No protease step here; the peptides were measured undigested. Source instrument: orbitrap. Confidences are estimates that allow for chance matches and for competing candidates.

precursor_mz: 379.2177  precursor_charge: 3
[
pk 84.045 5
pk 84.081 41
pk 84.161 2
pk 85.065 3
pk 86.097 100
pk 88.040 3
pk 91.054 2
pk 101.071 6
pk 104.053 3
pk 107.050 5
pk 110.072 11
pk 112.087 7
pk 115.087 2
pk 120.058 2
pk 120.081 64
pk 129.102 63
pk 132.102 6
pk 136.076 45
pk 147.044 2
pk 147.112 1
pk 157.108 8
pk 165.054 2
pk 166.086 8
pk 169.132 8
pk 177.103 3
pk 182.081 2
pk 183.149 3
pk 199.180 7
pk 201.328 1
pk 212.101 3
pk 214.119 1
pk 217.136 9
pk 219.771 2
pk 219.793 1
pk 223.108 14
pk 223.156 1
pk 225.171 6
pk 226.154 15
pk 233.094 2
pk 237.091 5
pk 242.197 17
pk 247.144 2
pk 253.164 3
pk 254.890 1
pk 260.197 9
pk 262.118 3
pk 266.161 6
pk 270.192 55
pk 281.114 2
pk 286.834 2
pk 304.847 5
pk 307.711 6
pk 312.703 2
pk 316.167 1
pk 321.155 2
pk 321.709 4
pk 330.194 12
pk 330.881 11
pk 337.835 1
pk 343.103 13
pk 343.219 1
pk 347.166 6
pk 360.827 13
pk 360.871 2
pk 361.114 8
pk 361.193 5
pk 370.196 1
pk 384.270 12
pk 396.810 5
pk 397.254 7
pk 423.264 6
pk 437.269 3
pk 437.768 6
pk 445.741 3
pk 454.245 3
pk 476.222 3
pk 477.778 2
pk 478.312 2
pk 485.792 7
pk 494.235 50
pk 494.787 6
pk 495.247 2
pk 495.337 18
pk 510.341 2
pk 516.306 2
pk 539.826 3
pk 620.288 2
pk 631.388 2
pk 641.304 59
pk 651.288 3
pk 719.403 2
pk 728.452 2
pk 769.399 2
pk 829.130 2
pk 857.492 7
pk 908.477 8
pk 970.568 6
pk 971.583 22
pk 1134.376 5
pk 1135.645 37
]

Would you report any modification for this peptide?
No reportable modification.

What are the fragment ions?
* 166.086 = y1
* 281.114 = y2
* 494.235 = y4
* 641.304 = y5
* 321.155 = y5²⁺
* 769.399 = y6
* 270.192 = b2
* 495.337 = b4
* 321.709 = b5²⁺
* 970.568 = b8
* 476.222 = y4-H2O
* 253.164 = b2-NH3
* 478.312 = b4-NH3
* 312.703 = b5-H2O²⁺
* 242.197 = a2
* 226.154 = internal-PK
* 84.081 = immonium K-NH3
* 86.097 = immonium L/I
* 88.040 = immonium D
* 112.087 = immonium R-NH3
* 120.081 = immonium F

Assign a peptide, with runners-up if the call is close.
RIPKFGRDF (confidence 0.99)

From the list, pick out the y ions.
y1, y2, y4, y5 and y6.

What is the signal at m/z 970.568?
The ion observed at m/z 970.568 is b8. It represents the first 8 residues (RIPKFGRD), charge 1+.

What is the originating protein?
Nucleolar protein 10 (NOL10, Q9BSC4), residues 132 to 140.